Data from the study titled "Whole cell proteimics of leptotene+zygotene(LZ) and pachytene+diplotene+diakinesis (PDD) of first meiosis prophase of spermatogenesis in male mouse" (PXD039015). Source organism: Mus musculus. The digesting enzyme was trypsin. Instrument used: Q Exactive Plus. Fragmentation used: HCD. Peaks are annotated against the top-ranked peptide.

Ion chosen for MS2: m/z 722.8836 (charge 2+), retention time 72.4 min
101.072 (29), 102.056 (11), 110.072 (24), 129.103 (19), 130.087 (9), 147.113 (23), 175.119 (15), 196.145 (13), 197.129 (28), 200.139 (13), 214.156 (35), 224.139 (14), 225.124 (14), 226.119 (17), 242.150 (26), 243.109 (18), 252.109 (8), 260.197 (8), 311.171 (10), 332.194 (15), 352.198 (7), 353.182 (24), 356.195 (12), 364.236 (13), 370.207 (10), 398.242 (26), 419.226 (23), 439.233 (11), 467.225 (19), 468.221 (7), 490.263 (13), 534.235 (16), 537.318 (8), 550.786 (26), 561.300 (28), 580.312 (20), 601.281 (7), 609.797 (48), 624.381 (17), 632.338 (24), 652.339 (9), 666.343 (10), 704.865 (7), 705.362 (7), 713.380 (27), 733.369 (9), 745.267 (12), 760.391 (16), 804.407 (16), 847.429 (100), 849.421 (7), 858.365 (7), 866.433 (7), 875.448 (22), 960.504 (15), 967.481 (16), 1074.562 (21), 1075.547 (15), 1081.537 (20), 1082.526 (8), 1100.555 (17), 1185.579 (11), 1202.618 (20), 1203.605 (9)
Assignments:
immonium H 110.072
y1 175.119
b3 364.236
y4 537.318
y10-NH3²⁺ 601.281
y10²⁺ 609.797
y5 652.339
y11²⁺ 666.343
y8 967.481
y9 1081.537
Peptide: ILHNSLDDSFKR
Match confidence: very high, 98%
Calculated monoisotopic mass: 1443.7470 Da
Mass error: +3.9 ppm
Matched intensity: 15%
Bond coverage: 7 of 11
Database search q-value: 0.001
Source protein: S1 RNA-binding domain-containing protein 1 (Srbd1, Q497V5)
Protein's organism: Mus musculus
Apparently also in the isolation window: QLQNISQAAASGGAK/2 at m/z 722.38, with y1 147.113, b2 242.150, y4 332.194, b3 370.207, y5 419.226, y6 490.263, y7 561.300, y8 632.338, y10 847.429, y12 1074.562, y13 1202.618